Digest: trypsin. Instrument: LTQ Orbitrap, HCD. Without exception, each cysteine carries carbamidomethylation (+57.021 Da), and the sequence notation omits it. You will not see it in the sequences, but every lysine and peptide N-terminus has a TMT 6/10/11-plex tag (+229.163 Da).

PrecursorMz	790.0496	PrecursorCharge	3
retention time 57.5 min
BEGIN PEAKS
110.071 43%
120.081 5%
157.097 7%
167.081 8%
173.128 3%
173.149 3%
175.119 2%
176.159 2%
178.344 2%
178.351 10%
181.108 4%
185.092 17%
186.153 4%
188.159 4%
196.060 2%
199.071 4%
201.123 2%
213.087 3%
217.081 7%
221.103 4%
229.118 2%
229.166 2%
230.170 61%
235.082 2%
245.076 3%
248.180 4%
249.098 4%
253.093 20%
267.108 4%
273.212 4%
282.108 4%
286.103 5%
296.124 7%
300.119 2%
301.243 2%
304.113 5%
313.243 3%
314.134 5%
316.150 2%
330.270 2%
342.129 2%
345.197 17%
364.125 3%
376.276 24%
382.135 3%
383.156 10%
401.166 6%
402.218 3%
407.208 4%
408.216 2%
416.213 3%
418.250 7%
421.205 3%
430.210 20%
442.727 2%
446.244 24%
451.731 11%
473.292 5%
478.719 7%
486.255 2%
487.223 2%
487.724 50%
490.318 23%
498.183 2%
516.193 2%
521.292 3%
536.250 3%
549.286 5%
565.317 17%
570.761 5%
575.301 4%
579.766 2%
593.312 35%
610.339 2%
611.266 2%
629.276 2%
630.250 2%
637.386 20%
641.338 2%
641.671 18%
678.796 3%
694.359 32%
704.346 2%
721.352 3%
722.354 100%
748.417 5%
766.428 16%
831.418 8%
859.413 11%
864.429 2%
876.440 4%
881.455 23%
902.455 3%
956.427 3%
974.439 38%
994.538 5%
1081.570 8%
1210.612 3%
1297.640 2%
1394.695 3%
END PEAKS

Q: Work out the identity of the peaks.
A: 110.071 Imm-H, 120.081 Imm-F, 157.097 internal PS-CO, 167.081 internal PS-H2O, 173.128 internal SI-CO, 185.092 internal PS, 199.071 internal SE-H2O, 201.123 internal SI, 213.087 internal DP, 217.081 internal SE, 229.118 internal ID, 230.170 cleaved tag, 245.076 internal DE, 249.098 internal EH-H2O, 253.093 internal HD, 267.108 internal EH, 282.108 internal DPS-H2O, 286.103 internal SES-H2O, 296.124 internal PSE-H2O, 300.119 internal DPS, 304.113 internal SES, 314.134 internal PSE, 316.150 internal SID, 345.197 b1+, 364.125 internal EHD-H2O, 376.276 y1+, 382.135 internal EHD, 401.166 internal PSES, 418.250 a2+, 421.205 b5-H2O++, 430.210 b5++, 446.244 b2+, 473.292 y2-NH3+, 478.719 b6-H2O++, 487.724 b6++, 490.318 y2+, 536.250 b7++, 565.317 a3+, 570.761 b8-H2O++, 575.301 b3-H2O+, 579.766 b8++, 593.312 b3+, 629.276 internal PSESID, 637.386 y3+, 678.796 b10-H2O++, 694.359 a4+, 704.346 b4-H2O+, 722.354 b4+, 748.417 y4-H2O+, 766.428 y4+, 831.418 a5+, 859.413 b5+, 864.429 y5-NH3+, 881.455 y5+, 956.427 b6-H2O+, 974.439 b6+, 994.538 y6+, 1081.570 y7+, 1210.612 y8+, 1297.640 y9+, 1394.695 y10+

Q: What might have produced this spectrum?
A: DTFEHDPSESIDEFNK
Match probability: 99%

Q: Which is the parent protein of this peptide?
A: Bcl-2-associated transcription factor 1 (BCLAF1, Q9NYF8, Homo sapiens), residues 189 to 204; number of other genes with the same peptide: 1.

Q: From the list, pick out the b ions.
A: b1, b2, b3, b4, b5, b6, b7 and b8.